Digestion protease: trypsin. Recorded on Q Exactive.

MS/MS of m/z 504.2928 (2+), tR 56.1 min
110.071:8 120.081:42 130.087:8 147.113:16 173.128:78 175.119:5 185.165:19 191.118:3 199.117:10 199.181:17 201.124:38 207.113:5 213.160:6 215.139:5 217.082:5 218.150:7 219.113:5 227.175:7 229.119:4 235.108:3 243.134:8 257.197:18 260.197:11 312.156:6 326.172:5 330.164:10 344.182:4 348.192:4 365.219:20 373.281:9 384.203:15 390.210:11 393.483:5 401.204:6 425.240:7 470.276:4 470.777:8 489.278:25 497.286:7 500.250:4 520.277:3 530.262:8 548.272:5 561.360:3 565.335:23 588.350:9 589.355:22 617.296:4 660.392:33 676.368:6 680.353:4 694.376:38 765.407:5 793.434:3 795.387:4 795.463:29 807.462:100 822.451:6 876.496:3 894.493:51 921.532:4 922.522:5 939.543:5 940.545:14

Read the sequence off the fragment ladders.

At charge 2+, a precursor m/z of 504.2928 gives a neutral mass of 1006.571 Da.

Reading the y ions from the C-terminus, with water plus a proton (19.018) as the start:
y1 147.113: +128.095 = K
y2 260.197: +113.084 = L/I
y3 373.281: +113.084 = L/I
y5 589.355: +216.074 = a gap (could be D + T, or E + S, in either order)
y6 660.392: +71.037 = A
y7 807.462: +147.070 = F
y8 894.493: +87.031 = S
What remains between the final y ion and the whole peptide (MH+)? 113.09 = L/I

b ions, from the N-terminus, starting at a proton (1.007):
b2 201.124: +200.117 = a gap (could be L/I + S, or T + V, in either order)
b3 348.192: +147.068 = F

From these steps alone: LSFA[216.074 Da]LLK. L = Leu or Ile.

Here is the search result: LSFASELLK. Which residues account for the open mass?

SE accounts for the 216.074 gap (calc. 216.075).
The whole peptide comes to 1006.570 Da, against 1006.571 measured.

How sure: very high
What each peak is: y7 = 807.462, a2 = 173.128, y8 = 894.493, imm. F = 120.081, b2 = 201.124, y6 = 660.392, y5 = 589.355, internal LL-CO = 199.181, y1 = 147.113, y2 = 260.197, internal SEL = 330.164, y3 = 373.281, internal EL = 243.134, y1-NH3 = 130.087, internal LL = 227.175, internal ASEL = 401.204, internal SEL-H2O = 312.156, internal SF-CO = 207.113, internal SE = 217.082, internal FA = 219.113, internal EL-CO = 215.139, b6-H2O = 617.296, b3 = 348.192, internal FA-CO = 191.118, internal SF = 235.108
Likely co-fragmented peptide: FVHLPIDVVVSQR/3 at m/z 503.62, with y1 = 175.119, b3 = 384.203, y3 = 390.210, y4 = 489.278, b4 = 497.286, y5 = 588.350, b7 = 822.451